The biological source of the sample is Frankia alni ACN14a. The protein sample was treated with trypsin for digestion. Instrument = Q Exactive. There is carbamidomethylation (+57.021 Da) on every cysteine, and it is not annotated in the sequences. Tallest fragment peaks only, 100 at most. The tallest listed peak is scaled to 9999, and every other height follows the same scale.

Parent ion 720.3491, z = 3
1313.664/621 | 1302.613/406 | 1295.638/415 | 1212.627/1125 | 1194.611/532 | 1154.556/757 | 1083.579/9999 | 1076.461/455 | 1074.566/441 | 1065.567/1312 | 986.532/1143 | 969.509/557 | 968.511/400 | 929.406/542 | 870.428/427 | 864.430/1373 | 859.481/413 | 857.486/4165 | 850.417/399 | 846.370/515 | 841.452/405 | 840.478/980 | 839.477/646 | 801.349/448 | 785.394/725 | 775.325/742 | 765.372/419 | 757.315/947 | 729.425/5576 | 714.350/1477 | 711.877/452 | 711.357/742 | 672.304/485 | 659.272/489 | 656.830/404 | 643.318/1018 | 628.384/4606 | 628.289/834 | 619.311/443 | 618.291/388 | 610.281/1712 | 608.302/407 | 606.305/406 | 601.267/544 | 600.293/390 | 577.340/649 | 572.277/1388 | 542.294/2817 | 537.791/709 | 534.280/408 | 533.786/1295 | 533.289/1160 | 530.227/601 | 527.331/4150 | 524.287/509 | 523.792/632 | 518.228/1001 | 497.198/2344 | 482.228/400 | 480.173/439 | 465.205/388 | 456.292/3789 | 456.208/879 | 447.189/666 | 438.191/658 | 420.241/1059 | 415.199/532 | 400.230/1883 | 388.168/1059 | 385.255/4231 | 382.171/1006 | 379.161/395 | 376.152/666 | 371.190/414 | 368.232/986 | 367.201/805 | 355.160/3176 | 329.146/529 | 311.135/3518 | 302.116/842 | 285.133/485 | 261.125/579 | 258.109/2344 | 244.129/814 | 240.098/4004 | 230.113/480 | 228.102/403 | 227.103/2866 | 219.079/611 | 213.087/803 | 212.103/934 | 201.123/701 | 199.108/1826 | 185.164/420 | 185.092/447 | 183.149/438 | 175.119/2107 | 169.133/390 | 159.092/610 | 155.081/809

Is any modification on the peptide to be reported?
Yes. Mods: oxidation on M7.

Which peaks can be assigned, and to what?
mz,ion
1083.579,y10
729.425,y7
628.384,y6
385.255,y3
857.486,y8
527.331,y5
240.098,b2-H2O
456.292,y4
311.135,b3-H2O
355.160,PEQ internal
227.103,EP internal
542.294,y10^2
258.109,b2
497.198,b5-H2O
175.119,y1
199.108,EP-CO internal
610.281,b6-H2O
714.350,precursor-H2O^3
1065.567,y10-H2O
533.786,y10-NH3^2
533.289,y10-H2O^2
986.532,y9
1212.627,y11
420.241,y8-H2O^2
382.171,b4-H2O
368.232,y3-NH3
757.315,b7-H2O
456.208,PEQT internal
628.289,b6
244.129,TAA internal
775.325,b7
376.152,DLM[+15.9949] internal
447.189,ADLM[+15.9949] internal
839.477,y8-H2O
1313.664,y12
219.079,M[+15.9949]A internal
261.125,LM[+15.9949] internal
969.509,y9-NH3
929.406,b9-H2O
1194.611,y11-H2O
329.146,b3
846.370,b8
230.113,a2
1076.461,b10
371.190,AADL internal
968.511,y9-H2O

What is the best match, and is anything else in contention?
EQAADLM[+15.9949]ATEPEQTTAAPLR - 0.99

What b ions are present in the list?
b2, b3, b6, b7, b8 and b10.